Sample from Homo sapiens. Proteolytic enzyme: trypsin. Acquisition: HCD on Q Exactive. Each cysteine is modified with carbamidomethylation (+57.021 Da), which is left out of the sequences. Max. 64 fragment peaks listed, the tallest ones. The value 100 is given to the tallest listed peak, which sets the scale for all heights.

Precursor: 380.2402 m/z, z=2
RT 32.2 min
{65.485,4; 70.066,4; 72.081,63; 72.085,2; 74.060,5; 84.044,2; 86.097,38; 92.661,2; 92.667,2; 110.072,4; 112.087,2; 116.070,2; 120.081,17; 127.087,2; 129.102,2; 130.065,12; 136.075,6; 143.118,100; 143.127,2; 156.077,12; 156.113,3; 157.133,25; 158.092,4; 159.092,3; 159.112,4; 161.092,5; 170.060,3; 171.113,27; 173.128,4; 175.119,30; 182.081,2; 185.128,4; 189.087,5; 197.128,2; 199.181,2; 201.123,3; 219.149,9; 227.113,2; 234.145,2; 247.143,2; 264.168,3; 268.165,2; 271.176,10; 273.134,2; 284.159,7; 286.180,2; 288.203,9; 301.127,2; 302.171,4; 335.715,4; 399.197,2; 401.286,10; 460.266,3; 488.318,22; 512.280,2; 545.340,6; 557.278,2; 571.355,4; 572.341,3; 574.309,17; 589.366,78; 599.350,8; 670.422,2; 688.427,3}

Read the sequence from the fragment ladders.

The precursor has m/z 380.2402 and charge 2+, which gives a neutral mass of 758.466 Da.

Starting from water plus a proton (19.018), the y series reads from the C-terminus:
y1 175.119: +156.101 = R
y2 288.203: +113.084 = L/I
y3 401.286: +113.083 = L/I
y4 488.318: +87.032 = S
y5 589.366: +101.048 = T
y6 688.427: +99.061 = V
Last y ion to MH+: 71.05 = A

The matching sequence is AVTSILR, which has a calculated mass of 758.465 Da. The mass differences alone cannot distinguish L from I.

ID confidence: 99%
Peak identities: 175.12 = y1, 288.20 = y2, 401.29 = y3, 488.32 = y4, 589.37 = y5, 688.43 = y6, 171.11 = b2, 158.09 = y1-NH3, 271.18 = y2-NH3, 571.36 = y5-H2O, 572.34 = y5-NH3, 286.18 = y5-H2O²⁺, 670.42 = y6-H2O, 335.72 = y6-H2O²⁺, 143.12 = a2, 161.09 = int. TS-CO, 173.13 = int. VT-CO, 189.09 = int. TS, 201.12 = int. VT, 284.16 = int. TSI-H2O, 302.17 = int. TSI, 72.08 = Imm-V, 74.06 = Imm-T, 86.10 = Imm-L/I, 112.09 = Imm-R-NH3